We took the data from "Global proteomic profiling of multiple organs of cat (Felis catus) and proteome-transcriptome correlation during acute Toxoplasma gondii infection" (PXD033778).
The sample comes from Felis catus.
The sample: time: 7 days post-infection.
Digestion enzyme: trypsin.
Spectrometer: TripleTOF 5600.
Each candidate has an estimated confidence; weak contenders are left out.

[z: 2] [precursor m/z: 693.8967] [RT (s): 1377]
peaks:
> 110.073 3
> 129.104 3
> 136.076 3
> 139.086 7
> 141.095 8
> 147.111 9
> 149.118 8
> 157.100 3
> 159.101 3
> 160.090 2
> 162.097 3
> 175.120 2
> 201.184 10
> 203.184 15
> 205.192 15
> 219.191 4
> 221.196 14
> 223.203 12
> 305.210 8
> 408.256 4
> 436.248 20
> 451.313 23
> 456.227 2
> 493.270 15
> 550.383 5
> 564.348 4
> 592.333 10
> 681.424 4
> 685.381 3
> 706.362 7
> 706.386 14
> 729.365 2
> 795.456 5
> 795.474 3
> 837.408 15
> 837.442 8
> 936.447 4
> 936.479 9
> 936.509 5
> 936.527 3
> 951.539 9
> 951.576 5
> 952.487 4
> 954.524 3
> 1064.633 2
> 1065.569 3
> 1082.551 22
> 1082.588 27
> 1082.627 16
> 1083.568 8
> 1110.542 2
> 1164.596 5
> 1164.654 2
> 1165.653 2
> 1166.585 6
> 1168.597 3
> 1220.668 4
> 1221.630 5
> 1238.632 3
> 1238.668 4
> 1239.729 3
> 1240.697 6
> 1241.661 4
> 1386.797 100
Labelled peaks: 1386.797 -> parent | 451.313 -> y1 | 436.248 -> b1 | 493.270 -> b2 | 706.386 -> b4 | 592.333 -> b3 | 837.442 -> b5 | 305.210 -> tag ion | 550.383 -> y2 | 951.576 -> y6 | 936.509 -> b6 | 564.348 -> a3 | 408.256 -> a1 | 681.424 -> y3 | 685.381 -> parent-NH3++ | 795.474 -> y4
What it could be:
- [+304.2054]-MGVNMVK[+304.2054], 0.90
Calculated monoisotopic mass: 1385.7984 Da | Precursor error: -14.1 ppm | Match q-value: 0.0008 | Taxon: Felis catus | Precursor neutral mass: 1385.779 Da